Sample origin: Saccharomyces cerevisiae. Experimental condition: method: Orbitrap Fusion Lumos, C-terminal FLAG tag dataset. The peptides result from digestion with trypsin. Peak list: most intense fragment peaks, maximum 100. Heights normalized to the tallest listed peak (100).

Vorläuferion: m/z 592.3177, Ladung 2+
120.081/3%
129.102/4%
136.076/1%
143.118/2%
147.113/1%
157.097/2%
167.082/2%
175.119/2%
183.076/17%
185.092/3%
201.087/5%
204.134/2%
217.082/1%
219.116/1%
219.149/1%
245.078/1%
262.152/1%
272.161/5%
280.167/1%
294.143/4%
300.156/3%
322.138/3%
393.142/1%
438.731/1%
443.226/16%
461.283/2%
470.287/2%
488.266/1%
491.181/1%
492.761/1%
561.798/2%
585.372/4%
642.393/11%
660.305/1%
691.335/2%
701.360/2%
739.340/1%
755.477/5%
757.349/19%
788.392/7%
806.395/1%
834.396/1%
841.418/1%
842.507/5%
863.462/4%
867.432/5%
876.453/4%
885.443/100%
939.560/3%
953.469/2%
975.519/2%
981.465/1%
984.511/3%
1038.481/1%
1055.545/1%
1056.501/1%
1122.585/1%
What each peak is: 175.119: y1 | 217.082: a2 | 245.078: b2 | 262.152: y2 | 461.283: y9-H2O++ | 470.287: y9++ | 585.372: y5 | 642.393: y6 | 755.477: y7 | 842.507: y8 | 939.560: y9
Hits:
1. EDPSLGPLISR, probability 90%
Modified residues: none
Elemental formula: C51H86N14O18
Calculated mass: 1182.6245 Da
Precursor mass error: -3.0 ppm
Cleavages seen: 7 of 10
Taxon: Saccharomyces cerevisiae